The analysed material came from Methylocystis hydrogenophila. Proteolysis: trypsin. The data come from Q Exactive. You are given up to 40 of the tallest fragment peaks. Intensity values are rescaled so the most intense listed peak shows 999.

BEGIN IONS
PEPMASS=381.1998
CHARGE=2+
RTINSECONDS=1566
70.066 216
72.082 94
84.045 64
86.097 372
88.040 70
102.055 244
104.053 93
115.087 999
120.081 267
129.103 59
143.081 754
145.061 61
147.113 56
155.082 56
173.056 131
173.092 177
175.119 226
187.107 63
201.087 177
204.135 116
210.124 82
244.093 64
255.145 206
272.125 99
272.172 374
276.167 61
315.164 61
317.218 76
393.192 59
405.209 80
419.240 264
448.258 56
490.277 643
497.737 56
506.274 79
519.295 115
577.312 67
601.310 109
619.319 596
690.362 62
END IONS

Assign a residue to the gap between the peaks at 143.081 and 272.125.
Subtraction gives 129.044, which matches the residue mass of glutamate (E) (129.043).

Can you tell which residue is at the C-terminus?
R = arginine.

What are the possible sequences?
AAEAFPR (prob. 0.99)

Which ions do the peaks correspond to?
imm(P): 70.07
imm(E-H2O): 84.05
imm(E): 102.06
a2: 115.09
imm(F): 120.08
b2: 143.08
int. AE-CO: 173.09
y1: 175.12
int. AE: 201.09
y2-NH3: 255.15
b3: 272.13
y2: 272.17
y3: 419.24
y4: 490.28
y5-H2O: 601.31
y5: 619.32
y6: 690.36

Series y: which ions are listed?
y1, y2, y3, y4, y5 and y6.

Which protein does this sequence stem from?
Bacteriophage N4 adsorption protein A (F7D13_05870, A0ABX6EQU7, Methylocystis rosea), residues 542 to 548 (not unique: other genes encoding it, 1).